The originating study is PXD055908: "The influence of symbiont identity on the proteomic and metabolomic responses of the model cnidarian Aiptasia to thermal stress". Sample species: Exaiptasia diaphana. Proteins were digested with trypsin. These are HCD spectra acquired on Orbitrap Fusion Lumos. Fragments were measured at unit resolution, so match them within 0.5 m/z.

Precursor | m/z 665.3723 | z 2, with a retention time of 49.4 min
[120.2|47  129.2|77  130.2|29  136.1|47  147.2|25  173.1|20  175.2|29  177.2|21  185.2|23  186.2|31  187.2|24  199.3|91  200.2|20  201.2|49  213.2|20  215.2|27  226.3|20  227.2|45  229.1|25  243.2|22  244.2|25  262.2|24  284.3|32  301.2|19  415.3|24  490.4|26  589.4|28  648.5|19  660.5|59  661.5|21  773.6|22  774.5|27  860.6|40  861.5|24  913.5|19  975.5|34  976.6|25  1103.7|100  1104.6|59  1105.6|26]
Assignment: LLGADSIAVVESR
Estimated probability: 0.99
PTMs: none
Calculated monoisotopic mass: 1328.7300 Da
Precursor error: +0.1 ppm
Cleavages seen: 10 of 12
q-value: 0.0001
Fragment matches:
[120.2|47(n/a)  129.2|77(n/a)  130.2|29(n/a)  136.1|47(n/a)  147.2|25(n/a)  173.1|20(n/a)  175.2|29(y1)  177.2|21(n/a)  185.2|23(n/a)  186.2|31(n/a)  187.2|24(n/a)  199.3|91(a2)  200.2|20(n/a)  201.2|49(n/a)  213.2|20(n/a)  215.2|27(n/a)  226.3|20(n/a)  227.2|45(b2)  229.1|25(n/a)  243.2|22(n/a)  244.2|25(y2-18)  262.2|24(y2)  284.3|32(b3)  301.2|19(n/a)  415.3|24(n/a)  490.4|26(y4)  589.4|28(y5)  648.5|19(n/a)  660.5|59(y6)  661.5|21(y6 isotope)  773.6|22(y7)  774.5|27(n/a)  860.6|40(y8)  861.5|24(y8 isotope)  913.5|19(n/a)  975.5|34(y9)  976.6|25(y9 isotope)  1103.7|100(y11)  1104.6|59(y11 isotope)  1105.6|26(n/a)]